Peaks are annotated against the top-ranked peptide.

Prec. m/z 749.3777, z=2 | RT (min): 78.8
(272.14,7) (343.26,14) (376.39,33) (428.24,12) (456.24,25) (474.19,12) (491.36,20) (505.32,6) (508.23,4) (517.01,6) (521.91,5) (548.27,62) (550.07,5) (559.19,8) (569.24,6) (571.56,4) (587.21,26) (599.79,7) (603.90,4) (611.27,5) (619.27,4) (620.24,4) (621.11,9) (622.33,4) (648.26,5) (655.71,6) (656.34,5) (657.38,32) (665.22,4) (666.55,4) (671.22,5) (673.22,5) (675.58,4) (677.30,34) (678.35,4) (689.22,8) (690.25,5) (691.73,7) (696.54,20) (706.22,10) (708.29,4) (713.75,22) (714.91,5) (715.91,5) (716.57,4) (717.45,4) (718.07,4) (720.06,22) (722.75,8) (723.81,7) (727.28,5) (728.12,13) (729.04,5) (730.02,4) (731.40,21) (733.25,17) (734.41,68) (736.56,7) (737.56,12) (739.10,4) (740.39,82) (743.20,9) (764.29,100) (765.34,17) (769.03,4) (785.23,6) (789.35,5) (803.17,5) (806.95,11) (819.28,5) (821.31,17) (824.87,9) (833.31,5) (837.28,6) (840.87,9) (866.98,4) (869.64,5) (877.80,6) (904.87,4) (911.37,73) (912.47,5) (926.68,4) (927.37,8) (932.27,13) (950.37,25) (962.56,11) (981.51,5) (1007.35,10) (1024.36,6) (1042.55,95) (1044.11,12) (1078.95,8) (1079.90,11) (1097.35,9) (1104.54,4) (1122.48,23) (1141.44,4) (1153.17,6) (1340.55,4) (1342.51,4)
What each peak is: 376.39 y1+, 491.36 y2+, 548.27 y3+, 677.30 y4+, 764.29 y5+, 911.37 y6+, 1042.55 y7+, 1141.44 y8+, 599.79 y9++, 657.38 y10++, 713.75 y11++, 456.24 b5+, 587.21 b6+, 734.41 b7+, 821.31 b8+, 950.37 b9+, 1007.35 b10+, 1122.48 b11+, 474.19 y2-NH3+, 1024.36 y7-H2O+, 569.24 b6-H2O+, 932.27 b9-H2O+, 272.14 a3+, 428.24 a5+, 740.39 p-H2O++, 678.35 y4+ isotope, 765.34 y5+ isotope, 912.47 y6+ isotope
Best hit: AIDGVMFSEGDK(tmt) [confident, 99%]
Theoretical neutral mass: 1496.7384 Da; Error: +1.6 ppm; Cleavages seen: 11 of 11; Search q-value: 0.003; Source protein: Neural cell adhesion molecule 2 (Ncam2, O35136); Protein positions: 337-348; Taxon: Mus musculus; Measured neutral mass: 1496.741 Da; Stretches of unproven order: none

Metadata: Organism of origin: Mus musculus. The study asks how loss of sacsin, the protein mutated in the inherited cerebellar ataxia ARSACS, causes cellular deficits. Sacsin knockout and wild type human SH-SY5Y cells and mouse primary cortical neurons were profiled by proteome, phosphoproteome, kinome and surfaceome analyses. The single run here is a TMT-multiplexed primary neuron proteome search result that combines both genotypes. The enzyme used for digestion was trypsin. The experiment used CID for fragmentation. Fragment tolerance: 0.5 m/z.